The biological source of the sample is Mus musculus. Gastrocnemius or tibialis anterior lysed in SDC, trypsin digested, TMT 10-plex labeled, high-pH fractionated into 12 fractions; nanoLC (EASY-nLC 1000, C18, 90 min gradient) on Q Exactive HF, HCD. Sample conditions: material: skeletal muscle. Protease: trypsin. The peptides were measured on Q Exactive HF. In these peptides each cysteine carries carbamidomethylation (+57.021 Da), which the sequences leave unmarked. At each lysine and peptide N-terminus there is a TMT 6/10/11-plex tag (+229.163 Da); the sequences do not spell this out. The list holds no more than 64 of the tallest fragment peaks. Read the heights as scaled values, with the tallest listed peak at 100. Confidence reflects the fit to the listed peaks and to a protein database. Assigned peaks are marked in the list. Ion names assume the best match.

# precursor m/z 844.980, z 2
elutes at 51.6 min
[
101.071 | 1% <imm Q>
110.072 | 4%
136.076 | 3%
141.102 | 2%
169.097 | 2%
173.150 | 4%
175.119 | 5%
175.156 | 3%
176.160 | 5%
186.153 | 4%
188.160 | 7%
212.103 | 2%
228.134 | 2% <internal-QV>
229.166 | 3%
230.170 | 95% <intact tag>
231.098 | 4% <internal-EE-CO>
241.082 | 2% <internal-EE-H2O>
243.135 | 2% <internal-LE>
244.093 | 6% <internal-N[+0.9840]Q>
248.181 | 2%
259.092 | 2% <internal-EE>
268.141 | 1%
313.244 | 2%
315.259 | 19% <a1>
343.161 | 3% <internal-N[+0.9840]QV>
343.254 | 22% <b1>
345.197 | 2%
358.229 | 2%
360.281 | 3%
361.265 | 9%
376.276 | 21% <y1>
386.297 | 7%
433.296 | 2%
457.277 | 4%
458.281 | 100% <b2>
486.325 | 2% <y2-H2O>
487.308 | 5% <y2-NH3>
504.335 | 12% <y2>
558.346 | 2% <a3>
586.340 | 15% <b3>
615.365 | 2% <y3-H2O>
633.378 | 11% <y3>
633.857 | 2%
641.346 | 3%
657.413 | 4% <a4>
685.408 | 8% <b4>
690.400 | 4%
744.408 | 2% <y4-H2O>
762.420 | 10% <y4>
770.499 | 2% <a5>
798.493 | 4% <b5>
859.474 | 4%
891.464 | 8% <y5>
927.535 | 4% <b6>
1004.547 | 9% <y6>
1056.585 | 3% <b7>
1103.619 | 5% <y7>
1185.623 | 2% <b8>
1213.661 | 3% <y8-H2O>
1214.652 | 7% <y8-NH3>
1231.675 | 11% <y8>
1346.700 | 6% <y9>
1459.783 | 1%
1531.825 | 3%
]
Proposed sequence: LN[+0.9840]QVLEEEQK
Posterior probability: 0.99
Could also be: n/a
Modified residues: deamidation on N2 | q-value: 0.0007 | From protein: Ubiquinone biosynthesis protein COQ9, mitochondrial (Coq9, Q8K1Z0) | Measured neutral mass: 1687.945 Da | Order not shown by the fragments: none